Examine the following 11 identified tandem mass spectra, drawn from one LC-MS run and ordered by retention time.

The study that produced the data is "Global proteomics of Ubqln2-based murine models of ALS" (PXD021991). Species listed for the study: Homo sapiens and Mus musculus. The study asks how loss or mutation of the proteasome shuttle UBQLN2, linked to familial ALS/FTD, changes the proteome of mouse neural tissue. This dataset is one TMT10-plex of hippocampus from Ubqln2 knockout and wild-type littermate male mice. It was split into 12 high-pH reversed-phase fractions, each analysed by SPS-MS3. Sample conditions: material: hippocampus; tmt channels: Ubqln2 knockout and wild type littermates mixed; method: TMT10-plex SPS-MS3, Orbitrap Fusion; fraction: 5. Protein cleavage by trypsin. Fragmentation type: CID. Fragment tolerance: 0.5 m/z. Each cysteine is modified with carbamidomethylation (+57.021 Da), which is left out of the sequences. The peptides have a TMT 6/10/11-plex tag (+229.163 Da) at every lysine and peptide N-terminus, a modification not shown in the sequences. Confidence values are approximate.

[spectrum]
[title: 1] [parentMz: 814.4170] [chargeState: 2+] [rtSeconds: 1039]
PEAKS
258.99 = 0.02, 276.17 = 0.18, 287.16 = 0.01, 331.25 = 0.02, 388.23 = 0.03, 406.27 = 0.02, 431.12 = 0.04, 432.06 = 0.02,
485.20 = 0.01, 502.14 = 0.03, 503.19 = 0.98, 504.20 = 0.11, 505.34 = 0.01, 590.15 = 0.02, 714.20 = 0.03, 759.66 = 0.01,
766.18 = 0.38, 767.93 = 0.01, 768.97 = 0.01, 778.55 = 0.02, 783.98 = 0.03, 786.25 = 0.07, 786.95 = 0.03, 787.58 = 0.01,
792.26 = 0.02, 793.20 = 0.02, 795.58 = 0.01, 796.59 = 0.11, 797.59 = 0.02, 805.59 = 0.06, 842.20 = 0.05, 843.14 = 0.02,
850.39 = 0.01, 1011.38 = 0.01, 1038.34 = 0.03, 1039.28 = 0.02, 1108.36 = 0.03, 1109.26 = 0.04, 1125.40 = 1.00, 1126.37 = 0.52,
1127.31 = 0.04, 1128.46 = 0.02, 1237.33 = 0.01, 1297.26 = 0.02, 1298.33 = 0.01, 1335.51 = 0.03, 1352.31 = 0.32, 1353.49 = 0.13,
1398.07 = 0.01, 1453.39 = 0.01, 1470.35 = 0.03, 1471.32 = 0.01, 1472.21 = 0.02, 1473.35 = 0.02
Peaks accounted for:
276.17,y2
331.25,b1
388.23,b2
502.14,y4-NH3
503.19,b3
504.20,b3 13C
590.15,y5
714.20,b5
786.25,y7
842.20,b6
843.14,b6 13C
1038.34,b8
1039.28,b8 13C
1108.36,y10-NH3
1109.26,b9
1125.40,y10
1126.37,y10 13C
1335.51,b11-NH3
1352.31,b11
1353.49,b11 13C
Candidate: TGDPNQPVAQDTR 99%

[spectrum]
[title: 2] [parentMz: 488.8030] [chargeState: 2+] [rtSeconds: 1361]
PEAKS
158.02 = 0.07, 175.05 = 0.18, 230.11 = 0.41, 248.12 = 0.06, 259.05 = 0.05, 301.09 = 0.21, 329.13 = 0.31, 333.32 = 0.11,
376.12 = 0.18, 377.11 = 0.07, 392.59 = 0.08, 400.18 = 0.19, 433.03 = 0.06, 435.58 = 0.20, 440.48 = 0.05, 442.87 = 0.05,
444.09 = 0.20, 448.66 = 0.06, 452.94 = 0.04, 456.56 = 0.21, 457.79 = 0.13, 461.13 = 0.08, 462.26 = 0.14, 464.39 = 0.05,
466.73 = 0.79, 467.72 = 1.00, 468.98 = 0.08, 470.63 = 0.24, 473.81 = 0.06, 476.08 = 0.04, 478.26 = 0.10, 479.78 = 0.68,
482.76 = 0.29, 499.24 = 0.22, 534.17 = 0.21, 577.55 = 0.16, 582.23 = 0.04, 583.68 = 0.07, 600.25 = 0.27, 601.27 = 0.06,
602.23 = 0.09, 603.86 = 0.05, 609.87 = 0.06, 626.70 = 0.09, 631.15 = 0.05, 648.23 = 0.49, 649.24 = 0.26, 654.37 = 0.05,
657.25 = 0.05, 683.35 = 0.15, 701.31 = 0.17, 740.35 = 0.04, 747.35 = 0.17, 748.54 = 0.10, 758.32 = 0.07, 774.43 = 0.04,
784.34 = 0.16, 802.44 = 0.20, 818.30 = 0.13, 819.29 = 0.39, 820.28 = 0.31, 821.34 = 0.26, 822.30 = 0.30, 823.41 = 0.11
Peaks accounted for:
158.02,y1-NH3
175.05,y1
259.05,y2-NH3
301.09,a1
329.13,b1
377.11,y3
400.18,b2
461.13,y4-NH3
478.26,y4
479.78,parent-H2O++
499.24,b3
582.23,b4-H2O
600.25,b4
601.27,b4 13C
631.15,y6-NH3
648.23,y6
649.24,y6 13C
683.35,b5-H2O
701.31,b5
774.43,a6
784.34,b6-H2O
802.44,b6
Candidate: VAVTTTR 99%

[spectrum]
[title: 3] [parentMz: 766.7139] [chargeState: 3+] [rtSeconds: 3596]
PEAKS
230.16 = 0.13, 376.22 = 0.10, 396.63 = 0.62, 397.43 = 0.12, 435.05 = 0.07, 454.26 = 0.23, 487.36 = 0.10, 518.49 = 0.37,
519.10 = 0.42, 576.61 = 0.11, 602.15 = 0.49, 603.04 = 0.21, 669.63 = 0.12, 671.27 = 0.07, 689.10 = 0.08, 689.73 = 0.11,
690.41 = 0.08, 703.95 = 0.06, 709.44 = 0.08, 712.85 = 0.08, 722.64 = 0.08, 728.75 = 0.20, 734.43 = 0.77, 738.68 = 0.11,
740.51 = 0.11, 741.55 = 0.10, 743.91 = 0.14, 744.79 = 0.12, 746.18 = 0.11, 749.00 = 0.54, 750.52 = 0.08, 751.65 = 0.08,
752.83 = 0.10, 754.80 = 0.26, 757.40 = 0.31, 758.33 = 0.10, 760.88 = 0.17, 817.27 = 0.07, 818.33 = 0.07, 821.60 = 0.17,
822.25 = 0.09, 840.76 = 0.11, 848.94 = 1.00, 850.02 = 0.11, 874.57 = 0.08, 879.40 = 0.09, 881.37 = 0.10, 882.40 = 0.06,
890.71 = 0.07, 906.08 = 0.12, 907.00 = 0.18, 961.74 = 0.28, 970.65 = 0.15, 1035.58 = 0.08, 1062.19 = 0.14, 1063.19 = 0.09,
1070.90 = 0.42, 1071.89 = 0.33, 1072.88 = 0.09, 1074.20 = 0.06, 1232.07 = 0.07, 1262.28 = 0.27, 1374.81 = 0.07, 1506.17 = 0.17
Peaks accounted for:
376.22,y1
396.63,y4++
454.26,y5++
519.10,y6++
602.15,b3
603.04,b3 13C
669.63,y9++
671.27,b4-H2O
689.10,b4
703.95,y10-H2O++
712.85,y10++
760.88,parent-H2O+++
817.27,b5
848.94,y13++
906.08,y14++
961.74,b15++ or y15-H2O++
970.65,y15++
1262.28,b10
Candidate: QEDSQGSGEDEDFIRK 99%

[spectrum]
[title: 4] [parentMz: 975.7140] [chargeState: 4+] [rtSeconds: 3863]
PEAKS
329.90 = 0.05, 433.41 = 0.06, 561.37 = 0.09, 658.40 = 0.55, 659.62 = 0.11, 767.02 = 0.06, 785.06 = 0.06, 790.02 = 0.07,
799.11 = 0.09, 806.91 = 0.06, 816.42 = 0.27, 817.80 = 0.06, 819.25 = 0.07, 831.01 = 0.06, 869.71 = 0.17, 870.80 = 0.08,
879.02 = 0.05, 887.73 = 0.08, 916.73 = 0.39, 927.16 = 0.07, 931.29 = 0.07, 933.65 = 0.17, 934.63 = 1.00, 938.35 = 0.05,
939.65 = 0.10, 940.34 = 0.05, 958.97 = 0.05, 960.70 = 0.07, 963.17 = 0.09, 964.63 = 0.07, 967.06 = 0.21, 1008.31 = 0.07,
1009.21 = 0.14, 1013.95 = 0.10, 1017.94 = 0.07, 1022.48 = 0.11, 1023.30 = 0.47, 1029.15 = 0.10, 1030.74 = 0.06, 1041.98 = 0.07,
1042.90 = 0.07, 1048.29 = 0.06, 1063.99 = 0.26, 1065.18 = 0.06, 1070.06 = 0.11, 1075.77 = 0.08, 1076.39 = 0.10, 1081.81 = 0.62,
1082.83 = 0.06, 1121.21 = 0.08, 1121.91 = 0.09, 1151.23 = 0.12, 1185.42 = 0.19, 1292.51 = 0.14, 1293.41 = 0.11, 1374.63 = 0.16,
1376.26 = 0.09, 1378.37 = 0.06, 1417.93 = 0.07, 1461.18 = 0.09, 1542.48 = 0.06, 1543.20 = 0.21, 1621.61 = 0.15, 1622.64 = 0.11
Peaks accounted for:
329.90,y4++
433.41,y2
561.37,y3
658.40,y4
816.42,y6
887.73,y14++
1063.99,b17++
1081.81,y17++
1121.21,b18++
1185.42,b19++
1292.51,b21++
1417.93,b23++
1461.18,b24++
1621.61,b27++
Candidate: ASYSSGYQSHQGQQQPYNQSQYSSYGTPQGK 90%

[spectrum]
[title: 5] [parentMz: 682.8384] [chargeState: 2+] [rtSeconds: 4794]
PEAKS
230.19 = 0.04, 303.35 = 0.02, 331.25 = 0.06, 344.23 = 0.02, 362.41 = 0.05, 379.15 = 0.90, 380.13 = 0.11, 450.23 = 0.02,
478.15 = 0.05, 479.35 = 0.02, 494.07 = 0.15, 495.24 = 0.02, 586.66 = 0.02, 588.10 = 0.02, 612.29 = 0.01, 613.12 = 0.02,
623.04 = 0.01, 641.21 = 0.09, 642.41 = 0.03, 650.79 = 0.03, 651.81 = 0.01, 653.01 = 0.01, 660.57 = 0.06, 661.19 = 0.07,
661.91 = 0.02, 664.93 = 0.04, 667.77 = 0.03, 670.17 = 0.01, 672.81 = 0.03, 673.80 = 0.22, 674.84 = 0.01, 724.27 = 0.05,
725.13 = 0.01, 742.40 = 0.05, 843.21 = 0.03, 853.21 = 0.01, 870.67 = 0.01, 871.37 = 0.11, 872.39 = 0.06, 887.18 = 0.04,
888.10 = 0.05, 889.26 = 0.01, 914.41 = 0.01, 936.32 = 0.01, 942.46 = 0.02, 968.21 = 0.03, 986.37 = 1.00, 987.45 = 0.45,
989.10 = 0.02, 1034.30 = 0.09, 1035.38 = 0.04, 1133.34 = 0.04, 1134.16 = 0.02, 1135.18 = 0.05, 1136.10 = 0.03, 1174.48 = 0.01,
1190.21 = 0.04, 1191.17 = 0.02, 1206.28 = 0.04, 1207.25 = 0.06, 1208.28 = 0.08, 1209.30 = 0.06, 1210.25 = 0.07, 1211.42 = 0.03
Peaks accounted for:
331.25,b1
379.15,y3
380.13,y3 13C
478.15,b2
479.35,b2 13C
494.07,y4
495.24,y4 13C
613.12,a3
641.21,b3
673.80,parent-H2O++
742.40,b4
871.37,b5
872.39,b5 13C
887.18,y7
986.37,b6
987.45,b6 13C
1034.30,y8
1035.38,y8 13C
1133.34,b7
1134.16,b7 13C
Candidate: TFYTEDFGR 99%

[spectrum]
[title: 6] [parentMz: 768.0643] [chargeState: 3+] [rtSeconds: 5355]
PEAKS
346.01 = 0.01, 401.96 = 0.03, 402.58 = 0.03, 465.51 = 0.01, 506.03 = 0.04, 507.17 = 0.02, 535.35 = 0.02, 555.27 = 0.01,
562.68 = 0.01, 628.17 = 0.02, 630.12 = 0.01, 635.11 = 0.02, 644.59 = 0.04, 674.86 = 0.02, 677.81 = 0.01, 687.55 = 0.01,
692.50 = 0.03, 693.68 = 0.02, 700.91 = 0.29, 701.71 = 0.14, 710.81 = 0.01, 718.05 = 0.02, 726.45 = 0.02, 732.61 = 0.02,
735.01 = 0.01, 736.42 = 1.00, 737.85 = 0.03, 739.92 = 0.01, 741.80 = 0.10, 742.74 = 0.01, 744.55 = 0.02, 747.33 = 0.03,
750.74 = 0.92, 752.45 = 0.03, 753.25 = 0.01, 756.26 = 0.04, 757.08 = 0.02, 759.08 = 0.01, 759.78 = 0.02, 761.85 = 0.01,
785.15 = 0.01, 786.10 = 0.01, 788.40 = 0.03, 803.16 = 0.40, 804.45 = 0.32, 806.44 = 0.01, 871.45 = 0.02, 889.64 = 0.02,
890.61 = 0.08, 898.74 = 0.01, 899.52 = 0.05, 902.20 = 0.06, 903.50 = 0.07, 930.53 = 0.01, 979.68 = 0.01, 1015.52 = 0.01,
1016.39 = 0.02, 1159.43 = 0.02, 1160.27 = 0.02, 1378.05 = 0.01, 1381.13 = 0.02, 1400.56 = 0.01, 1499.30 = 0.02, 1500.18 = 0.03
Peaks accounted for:
401.96,y7++
506.03,y4
700.91,b13++
741.80,b14-H2O++ or b14-NH3++
750.74,b14++
803.16,y7
902.20,y8
1159.43,b11
Candidate: ASANLGQGSGSQLVPTVCNGR 90%

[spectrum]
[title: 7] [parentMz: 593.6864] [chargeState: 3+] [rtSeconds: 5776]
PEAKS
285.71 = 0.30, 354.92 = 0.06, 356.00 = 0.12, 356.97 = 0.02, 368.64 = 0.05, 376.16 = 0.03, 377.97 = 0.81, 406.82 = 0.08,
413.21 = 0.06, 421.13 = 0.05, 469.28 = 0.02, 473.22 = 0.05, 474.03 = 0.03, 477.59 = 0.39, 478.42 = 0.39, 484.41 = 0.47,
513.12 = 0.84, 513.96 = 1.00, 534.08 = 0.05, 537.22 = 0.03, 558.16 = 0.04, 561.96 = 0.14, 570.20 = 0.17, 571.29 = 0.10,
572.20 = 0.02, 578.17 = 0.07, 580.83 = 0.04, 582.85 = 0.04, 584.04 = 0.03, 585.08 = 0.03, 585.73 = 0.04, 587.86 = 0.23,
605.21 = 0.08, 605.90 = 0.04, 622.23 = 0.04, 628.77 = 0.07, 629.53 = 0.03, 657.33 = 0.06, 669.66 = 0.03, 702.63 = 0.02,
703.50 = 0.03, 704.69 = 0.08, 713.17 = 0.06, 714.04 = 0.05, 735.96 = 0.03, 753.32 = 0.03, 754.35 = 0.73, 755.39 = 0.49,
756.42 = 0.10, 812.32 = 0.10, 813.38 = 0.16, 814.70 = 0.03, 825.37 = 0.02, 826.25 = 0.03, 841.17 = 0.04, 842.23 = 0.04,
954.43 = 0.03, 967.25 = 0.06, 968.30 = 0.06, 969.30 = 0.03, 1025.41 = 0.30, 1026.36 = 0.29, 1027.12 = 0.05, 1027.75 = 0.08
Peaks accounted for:
285.71,y3++
376.16,y1
377.97,y5++
413.21,y6++
473.22,y2
477.59,b7++
513.12,b3 or b8++
561.96,b9++
570.20,y3
587.86,parent-H2O+++
605.21,b10++
657.33,y4
713.17,b5
754.35,y5
825.37,y6
954.43,b7
1025.41,b8
Candidate: ADPTVQLAPSPPK 99%

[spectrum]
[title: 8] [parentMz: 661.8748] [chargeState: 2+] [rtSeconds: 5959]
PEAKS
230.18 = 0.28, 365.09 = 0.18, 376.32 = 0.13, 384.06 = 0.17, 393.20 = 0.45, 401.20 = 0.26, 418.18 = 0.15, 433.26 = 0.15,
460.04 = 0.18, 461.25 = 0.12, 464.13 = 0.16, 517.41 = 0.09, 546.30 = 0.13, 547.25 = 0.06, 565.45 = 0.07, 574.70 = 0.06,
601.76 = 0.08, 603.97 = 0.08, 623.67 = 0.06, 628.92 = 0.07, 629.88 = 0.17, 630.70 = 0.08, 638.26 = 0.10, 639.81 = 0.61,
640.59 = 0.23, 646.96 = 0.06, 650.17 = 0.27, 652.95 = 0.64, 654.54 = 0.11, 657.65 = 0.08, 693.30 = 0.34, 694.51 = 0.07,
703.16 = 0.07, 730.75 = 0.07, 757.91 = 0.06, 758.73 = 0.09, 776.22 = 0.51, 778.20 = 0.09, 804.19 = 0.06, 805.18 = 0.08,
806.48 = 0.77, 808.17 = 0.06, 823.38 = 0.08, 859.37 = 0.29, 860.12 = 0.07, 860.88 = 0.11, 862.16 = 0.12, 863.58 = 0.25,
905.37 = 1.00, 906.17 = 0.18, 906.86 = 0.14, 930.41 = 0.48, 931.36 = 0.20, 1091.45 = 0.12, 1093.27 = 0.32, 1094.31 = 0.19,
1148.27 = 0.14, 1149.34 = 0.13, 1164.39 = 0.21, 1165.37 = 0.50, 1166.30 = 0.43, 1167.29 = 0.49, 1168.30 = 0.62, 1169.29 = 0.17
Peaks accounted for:
365.09,a1
393.20,b1
401.20,y3-NH3
418.18,y3
464.13,b2
652.95,parent-H2O++
693.30,b4
806.48,b5
859.37,y7
905.37,b6
930.41,y8
931.36,y8 13C
1091.45,b7
Candidate: YATQLVWGR 99%

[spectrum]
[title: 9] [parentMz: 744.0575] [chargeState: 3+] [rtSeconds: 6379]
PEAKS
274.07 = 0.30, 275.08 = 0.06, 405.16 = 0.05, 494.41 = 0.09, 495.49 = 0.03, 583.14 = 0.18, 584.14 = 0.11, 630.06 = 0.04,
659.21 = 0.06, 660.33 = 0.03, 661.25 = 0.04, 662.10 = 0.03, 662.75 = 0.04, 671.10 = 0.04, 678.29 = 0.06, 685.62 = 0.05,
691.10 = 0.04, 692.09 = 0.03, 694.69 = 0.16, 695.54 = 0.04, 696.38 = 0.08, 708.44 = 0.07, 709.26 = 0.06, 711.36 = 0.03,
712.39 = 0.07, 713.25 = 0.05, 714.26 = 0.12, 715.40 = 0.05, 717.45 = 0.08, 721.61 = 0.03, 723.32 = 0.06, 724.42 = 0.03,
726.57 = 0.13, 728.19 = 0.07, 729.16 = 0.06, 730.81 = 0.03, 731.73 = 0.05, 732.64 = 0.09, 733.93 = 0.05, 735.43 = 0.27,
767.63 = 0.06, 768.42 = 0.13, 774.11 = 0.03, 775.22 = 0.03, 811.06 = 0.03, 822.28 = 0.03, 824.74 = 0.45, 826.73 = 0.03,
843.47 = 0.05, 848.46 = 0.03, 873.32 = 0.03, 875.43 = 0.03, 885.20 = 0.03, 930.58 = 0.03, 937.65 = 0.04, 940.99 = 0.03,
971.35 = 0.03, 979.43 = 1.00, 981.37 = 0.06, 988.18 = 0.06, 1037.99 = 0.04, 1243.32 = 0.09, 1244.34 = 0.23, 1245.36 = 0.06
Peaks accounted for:
274.07,y2
494.41,y9++
583.14,y5
696.38,y6
824.74,b13++
979.43,b16++
1243.32,b9
Candidate: QLSWNAAQDPGHLPPDVR 90%

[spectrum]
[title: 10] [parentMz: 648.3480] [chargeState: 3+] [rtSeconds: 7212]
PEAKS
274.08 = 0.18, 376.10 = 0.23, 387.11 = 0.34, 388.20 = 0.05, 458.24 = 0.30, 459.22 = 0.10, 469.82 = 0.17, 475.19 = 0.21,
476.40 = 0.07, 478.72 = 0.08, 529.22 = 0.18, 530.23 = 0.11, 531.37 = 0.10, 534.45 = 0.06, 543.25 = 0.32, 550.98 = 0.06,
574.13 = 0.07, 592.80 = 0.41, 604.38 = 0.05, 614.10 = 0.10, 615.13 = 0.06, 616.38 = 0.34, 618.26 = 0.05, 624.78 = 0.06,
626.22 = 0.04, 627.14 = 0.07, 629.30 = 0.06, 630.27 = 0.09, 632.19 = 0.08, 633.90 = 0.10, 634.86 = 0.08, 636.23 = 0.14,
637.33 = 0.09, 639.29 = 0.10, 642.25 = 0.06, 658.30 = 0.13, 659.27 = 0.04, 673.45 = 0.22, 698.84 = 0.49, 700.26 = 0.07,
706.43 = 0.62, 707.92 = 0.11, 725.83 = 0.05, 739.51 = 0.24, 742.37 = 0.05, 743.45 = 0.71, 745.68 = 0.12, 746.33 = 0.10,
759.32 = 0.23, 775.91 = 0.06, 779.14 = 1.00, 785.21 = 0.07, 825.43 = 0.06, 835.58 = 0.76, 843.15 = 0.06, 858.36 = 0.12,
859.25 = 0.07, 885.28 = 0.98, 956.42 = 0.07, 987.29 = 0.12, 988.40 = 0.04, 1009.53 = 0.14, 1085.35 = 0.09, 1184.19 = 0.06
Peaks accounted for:
274.08,y2
387.11,y3
458.24,y4
459.22,y4 13C
469.82,b8-H2O++
478.72,b8++
529.22,y5
543.25,b9++
550.98,y10++
592.80,b10++
630.27,y12++
642.25,parent-H2O+++
658.30,y6
659.27,y6 13C
698.84,b12-H2O++
707.92,b12++
743.45,b13++
759.32,y7
779.14,b14++
835.58,b15++
858.36,y8
859.25,y8 13C
885.28,b16++
956.42,b8
987.29,y9
988.40,y9 13C
1085.35,b9
Candidate: EGDPGGTLEVTEAALVR 99%

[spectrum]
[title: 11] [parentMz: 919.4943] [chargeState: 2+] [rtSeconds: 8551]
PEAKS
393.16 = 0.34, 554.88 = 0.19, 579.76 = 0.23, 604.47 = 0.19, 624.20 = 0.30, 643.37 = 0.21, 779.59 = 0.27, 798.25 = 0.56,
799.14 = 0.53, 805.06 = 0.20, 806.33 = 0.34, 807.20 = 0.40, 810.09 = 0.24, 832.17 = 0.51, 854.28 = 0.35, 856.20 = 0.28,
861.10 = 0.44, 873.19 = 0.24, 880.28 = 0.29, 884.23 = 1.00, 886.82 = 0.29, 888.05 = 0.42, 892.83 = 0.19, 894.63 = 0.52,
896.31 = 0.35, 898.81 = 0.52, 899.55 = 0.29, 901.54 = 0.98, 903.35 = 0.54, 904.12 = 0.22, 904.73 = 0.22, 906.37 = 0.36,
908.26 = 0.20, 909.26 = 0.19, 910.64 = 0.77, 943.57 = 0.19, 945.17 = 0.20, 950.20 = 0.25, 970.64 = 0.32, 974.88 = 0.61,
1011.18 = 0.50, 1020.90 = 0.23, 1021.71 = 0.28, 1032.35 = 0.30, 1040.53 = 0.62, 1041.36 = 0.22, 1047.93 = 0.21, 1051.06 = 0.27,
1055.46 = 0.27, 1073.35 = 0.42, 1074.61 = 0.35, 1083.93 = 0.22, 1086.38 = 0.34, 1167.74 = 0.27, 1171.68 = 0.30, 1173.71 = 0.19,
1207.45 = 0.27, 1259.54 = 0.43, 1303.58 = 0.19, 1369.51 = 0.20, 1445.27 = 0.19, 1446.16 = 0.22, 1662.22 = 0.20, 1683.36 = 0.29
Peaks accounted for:
393.16,b1
604.47,y5
798.25,y7
910.64,parent-H2O++
1040.53,b7
1041.36,b7 13C
1073.35,y9
1259.54,y11
Candidate: YSVSVFQPPFQPGR 90%